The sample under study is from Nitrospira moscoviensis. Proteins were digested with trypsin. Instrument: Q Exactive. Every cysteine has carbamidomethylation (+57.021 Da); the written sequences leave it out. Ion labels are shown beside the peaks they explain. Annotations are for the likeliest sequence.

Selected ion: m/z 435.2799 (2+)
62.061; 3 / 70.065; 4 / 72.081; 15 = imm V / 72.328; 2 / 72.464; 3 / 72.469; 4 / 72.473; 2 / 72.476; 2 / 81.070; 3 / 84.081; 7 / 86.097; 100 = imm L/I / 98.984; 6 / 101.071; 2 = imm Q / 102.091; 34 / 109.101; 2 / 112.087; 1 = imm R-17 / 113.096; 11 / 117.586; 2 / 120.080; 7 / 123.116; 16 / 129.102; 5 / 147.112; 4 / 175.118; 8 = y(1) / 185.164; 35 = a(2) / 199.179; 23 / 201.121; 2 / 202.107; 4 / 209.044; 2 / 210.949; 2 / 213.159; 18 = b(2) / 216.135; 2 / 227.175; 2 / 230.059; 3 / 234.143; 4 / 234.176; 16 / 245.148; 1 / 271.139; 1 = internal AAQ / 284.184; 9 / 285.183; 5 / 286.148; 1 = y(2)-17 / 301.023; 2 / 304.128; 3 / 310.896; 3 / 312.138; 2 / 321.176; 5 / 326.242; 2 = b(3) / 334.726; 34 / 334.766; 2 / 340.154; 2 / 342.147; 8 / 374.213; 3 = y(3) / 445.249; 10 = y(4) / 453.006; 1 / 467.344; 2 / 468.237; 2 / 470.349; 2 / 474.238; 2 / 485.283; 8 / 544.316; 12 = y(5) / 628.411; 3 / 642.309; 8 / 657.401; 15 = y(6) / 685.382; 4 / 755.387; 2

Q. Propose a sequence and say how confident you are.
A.
  LVIVAAQR (0.99)

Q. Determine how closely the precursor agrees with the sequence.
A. Theoretical m/z = 435.2820, thus error = -4.8 ppm.

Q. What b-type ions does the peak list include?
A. b2 and b3.

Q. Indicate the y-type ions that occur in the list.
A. y1, y3, y4, y5 and y6.

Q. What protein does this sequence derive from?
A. DNA-directed RNA polymerase subunit omega (rpoZ, A0A0K2GC18), residues 22 to 29.